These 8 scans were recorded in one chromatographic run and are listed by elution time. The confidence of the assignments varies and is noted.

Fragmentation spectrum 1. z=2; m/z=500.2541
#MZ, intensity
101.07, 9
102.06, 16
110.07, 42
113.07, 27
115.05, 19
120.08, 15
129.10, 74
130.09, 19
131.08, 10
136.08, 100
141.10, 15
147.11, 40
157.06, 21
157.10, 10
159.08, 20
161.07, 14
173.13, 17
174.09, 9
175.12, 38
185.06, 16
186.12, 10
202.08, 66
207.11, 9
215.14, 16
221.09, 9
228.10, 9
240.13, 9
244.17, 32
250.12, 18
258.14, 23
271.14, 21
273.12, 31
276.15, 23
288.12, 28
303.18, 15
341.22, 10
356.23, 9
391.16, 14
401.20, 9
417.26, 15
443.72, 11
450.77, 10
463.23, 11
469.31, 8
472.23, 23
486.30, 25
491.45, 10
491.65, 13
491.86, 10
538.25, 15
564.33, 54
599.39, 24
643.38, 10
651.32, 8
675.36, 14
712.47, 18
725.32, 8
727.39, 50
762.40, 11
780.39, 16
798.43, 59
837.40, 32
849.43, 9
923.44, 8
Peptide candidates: {"SNAYFK(+114.04)R": "98%"}
Residues the ladder does not order: S1-N2
Interpreted peaks: immonium F (120.08); immonium Y (136.08); a2 (174.09); y1 (175.12); b2-17 (185.06); b2 (202.08); b3 (273.12); y2 (417.26); y3 (564.33); y4 (727.39); y5 (798.43)

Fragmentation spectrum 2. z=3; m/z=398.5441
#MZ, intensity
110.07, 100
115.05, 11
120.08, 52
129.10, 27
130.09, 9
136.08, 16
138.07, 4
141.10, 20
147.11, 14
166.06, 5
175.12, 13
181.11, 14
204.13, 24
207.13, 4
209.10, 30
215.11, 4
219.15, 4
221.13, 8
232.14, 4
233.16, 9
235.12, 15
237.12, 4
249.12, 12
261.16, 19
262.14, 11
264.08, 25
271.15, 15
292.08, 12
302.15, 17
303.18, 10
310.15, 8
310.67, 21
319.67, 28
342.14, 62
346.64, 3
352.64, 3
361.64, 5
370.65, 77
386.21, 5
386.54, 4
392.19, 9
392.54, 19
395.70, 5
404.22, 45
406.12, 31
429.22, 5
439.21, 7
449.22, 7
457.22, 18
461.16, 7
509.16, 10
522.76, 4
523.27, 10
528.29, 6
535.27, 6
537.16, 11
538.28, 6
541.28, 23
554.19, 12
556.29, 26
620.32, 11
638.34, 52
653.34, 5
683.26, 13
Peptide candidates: {"HATFVPHTAGR": "99%"}
Residues the ladder does not order: H1-A2
Interpreted peaks: immonium H (110.07); immonium F (120.08); y1 (175.12); a2 (181.11); internal-PH-28 (207.13); b2 (209.10); y2-17 (215.11); internal-TF-28 (221.13); y2 (232.14); internal-PH (235.12); internal-TF (249.12); y5-18^2 (262.14); y5^2 (271.15); y3 (303.18); b3 (310.15); y6-18^2 (310.67); y6^2 (319.67); y4-18 (386.21); p-18^3 (392.54); b7^2 (395.70); y4 (404.22); a4 (429.22); b4-18 (439.21); b4 (457.22); y5-18 (523.27); a5 (528.29); b5-18 (538.28); y5 (541.28); b5 (556.29); y6-18 (620.32); y6 (638.34); b6 (653.34)

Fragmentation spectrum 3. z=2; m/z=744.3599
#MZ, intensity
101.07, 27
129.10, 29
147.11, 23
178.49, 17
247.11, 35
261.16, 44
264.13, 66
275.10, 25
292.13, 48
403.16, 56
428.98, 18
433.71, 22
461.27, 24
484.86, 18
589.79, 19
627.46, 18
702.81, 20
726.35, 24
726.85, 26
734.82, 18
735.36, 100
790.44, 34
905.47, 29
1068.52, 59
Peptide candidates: {"QYQYDSK(+114.04)TVNK": "99%"}
Residues the ladder does not order: Q1-Y2, S6-K7, T8-V9
Interpreted peaks: a1 (101.07); y1-18 (129.10); y1 (147.11); y2 (261.16); a2 (264.13); b2-17 (275.10); b2 (292.13); b3-17 (403.16); y4 (461.27); y9-18^2 (589.79); p-18^2 (735.36); y6 (790.44); y7 (905.47); y8 (1068.52)

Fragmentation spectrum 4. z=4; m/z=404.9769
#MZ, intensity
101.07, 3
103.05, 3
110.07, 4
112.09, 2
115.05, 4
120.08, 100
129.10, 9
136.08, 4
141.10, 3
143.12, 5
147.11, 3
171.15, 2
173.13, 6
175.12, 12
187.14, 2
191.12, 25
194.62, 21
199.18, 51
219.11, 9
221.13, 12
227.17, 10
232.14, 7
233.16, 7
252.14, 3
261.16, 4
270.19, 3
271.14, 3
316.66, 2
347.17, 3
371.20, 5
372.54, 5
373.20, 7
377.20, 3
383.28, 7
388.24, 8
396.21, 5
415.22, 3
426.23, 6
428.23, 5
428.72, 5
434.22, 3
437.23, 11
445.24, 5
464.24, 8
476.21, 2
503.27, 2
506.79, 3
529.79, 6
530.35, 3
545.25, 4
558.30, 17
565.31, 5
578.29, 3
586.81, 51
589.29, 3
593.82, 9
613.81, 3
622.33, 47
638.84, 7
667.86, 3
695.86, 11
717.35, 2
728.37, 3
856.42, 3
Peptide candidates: unassigned

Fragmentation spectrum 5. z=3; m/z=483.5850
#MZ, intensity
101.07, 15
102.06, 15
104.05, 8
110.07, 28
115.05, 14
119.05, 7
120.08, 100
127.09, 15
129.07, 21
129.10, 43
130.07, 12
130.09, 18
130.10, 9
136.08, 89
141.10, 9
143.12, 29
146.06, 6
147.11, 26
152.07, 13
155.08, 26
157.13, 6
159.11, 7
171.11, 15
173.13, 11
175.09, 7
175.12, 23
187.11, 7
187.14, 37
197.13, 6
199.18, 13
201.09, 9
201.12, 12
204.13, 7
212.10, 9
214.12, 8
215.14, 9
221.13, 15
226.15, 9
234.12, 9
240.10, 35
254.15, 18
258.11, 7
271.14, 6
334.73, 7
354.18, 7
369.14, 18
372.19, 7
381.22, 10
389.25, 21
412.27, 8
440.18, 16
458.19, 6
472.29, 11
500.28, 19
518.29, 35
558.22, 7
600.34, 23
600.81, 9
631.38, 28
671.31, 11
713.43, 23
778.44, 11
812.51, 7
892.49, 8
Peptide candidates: {"EQEAVNFLEK(+114.04)K": "99%"}
Residues the ladder does not order: E1-Q2, E3-A4
Interpreted peaks: immonium Q (101.07); a1 (102.06); immonium F (120.08); y1-18 (129.10); y1-17 (130.09); y1 (147.11); b2-18 (240.10); b2 (258.11); b3-18 (369.14); y2 (389.25); b4-18 (440.18); b4 (458.19); y3-18 (500.28); y3 (518.29); y4 (631.38); y5 (778.44); y6 (892.49)

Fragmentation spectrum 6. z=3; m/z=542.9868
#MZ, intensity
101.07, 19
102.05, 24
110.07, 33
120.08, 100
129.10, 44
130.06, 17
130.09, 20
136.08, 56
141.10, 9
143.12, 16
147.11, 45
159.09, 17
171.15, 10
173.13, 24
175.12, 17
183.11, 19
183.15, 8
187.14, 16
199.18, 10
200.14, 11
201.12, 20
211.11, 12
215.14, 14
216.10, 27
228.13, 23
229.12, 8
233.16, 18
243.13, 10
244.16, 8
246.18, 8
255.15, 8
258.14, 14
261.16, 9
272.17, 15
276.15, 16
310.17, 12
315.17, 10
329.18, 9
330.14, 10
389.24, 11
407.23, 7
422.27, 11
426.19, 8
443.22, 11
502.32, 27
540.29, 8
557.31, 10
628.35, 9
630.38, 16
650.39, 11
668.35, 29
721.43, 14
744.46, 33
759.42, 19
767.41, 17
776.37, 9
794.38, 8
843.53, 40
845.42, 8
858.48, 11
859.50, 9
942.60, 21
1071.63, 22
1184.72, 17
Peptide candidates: {"LNSQLEVVK(+114.04)LLEK": "99%"}
Residues the ladder does not order: L1-N2
Interpreted peaks: immonium Q (101.07); immonium E (102.05); y1-18 (129.10); y1-17 (130.09); y1 (147.11); a2 (200.14); b2-17 (211.11); b2 (228.13); y2-18 (258.14); y2 (276.15); b3 (315.17); internal-SQL (329.18); internal-NSQ (330.14); y3 (389.24); y6^2 (422.27); b4-17 (426.19); b4 (443.22); y4 (502.32); y5 (744.46); y6 (843.53); y7 (942.60); y8 (1071.63); y9 (1184.72)

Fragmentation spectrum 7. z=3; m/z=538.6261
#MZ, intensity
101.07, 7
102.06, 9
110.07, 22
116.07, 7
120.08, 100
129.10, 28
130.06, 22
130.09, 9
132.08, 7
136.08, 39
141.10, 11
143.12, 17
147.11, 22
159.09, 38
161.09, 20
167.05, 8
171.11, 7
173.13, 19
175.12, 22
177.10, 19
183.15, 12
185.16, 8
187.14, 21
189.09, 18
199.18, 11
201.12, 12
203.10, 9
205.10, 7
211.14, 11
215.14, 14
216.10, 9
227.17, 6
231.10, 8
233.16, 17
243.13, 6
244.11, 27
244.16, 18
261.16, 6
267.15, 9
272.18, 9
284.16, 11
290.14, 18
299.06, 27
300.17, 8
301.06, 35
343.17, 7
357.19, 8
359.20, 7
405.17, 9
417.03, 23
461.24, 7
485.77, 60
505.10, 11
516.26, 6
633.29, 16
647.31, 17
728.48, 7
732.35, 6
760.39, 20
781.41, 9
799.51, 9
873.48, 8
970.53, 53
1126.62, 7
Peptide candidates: {"TSIWGVPLLK(+114.04)DDR": "99%"}
Residues the ladder does not order: T1-S2, I3-W4, G5-V6
Interpreted peaks: immonium W (159.09); a2 (161.09); y1 (175.12); b2 (189.09); b3-18 (284.16); y2 (290.14); internal-WGV (343.17); internal-IWG (357.19); y3 (405.17); y7^2 (485.77); y4 (647.31); y5 (760.39); y6 (873.48); y7 (970.53); y9 (1126.62)

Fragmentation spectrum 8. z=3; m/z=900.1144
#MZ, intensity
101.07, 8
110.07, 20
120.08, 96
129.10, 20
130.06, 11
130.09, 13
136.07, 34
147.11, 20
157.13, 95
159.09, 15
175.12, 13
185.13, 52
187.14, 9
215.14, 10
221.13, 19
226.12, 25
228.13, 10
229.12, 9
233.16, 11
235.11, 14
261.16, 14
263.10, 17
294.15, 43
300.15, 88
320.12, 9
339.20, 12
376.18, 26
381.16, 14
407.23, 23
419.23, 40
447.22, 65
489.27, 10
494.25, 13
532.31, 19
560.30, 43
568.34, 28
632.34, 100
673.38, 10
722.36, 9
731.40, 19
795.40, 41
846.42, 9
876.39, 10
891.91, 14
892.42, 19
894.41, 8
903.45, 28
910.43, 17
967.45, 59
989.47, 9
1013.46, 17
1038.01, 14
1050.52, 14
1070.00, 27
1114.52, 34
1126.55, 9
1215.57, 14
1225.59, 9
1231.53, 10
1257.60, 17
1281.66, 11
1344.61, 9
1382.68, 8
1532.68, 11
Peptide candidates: {"ALDFILGWHLDTTTFGDYPQIM(+15.99)K": "99%"}
Residues the ladder does not order: A1-L2, G7-W8, H9-L10, P19-Q20
Interpreted peaks: immonium Q (101.07); immonium H (110.07); immonium F (120.08); y1-18 (129.10); y1-17 (130.09); immonium Y (136.07); y1 (147.11); a2 (157.13); immonium W (159.09); b2 (185.13); internal-PQ (226.12); internal-LD (229.12); internal-FI-28 (233.16); internal-DF-28 (235.11); internal-FI (261.16); internal-DF (263.10); y2 (294.15); b3 (300.15); internal-FGD (320.12); internal-PQI (339.20); internal-LDF (376.18); internal-GWH (381.16); y3 (407.23); a4 (419.23); b4 (447.22); internal-LDFI (489.27); internal-LGWH (494.25); a5 (532.31); b5 (560.30); y5-64 (568.34); y5 (632.34); b6 (673.38); y6-64 (731.40); y6 (795.40); y15^2 (891.91); y7-18 (892.42); y8-64 (903.45); y7 (910.43); y8 (967.45); y17^2 (1013.46); y18-64^2 (1038.01); y9-64 (1050.52); y18^2 (1070.00); y9 (1114.52); y19^2 (1126.55); y10 (1215.57); y21-64^2 (1225.59); y21^2 (1257.60); b11 (1281.66); y13 (1532.68)

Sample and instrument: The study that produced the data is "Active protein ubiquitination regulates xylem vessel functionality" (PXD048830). Sample: Arabidopsis thaliana. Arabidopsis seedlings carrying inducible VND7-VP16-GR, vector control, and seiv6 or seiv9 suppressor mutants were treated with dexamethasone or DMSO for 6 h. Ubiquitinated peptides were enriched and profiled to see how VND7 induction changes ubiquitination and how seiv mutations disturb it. Digestion of the proteins employed trypsin. Peptides were fragmented with HCD and the spectra were recorded on Q Exactive Plus.